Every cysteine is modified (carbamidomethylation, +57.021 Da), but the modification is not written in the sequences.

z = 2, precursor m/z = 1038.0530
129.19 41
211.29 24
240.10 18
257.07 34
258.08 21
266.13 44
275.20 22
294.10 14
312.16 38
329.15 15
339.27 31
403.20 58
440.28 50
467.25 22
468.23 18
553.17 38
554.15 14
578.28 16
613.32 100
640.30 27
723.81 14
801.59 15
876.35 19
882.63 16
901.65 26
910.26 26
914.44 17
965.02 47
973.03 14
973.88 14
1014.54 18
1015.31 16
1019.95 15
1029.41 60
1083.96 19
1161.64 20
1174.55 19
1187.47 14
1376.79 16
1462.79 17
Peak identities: 275.20 = y2 +QQ | 403.20 = y3 +K | 613.32 = y5 +PI | 914.44 = y8 +TAE | 1174.55 = y10 +LF | 882.63 = y15++ | 312.16 = b3 +SSH | 440.28 = b4 +K | 553.17 = b5 +I | 640.30 = b6 +S | 901.65 = b8 +NF | 1014.54 = b9 +L | 1161.64 = b10 +F | 1462.79 = b13 +TAE | 965.02 = b17++ | 129.19 = y1-H2O | 257.07 = y2-H2O | 294.10 = b3-H2O | 1029.41 = precursor-H2O++ | 554.15 = b5 isotope
Peptide candidates:
* SSHKISNFLFTAEPIKQQ [99%]
Molecular formula: C94H147N25O28; Matched intensity: 63%; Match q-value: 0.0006; Protein: WAP domain-containing protein (WFDC10AL, A0A8D0J2P9); Residues: 91-108; Neutral mass: 2074.091 Da; Residues whose order the peaks leave open: S1-H3, N7-F8, T11-E13, P14-I15

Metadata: Source species: Sus scrofa domesticus. The sample: strain: Duroc; material: seminal plasma extracellular vesicles; method: nano-LC C18, Orbitrap Fusion Lumos, positive mode, data-dependent acquisition. Digest: trypsin. Frag. method: HCD. Fragment m/z values are accurate only to about 0.5.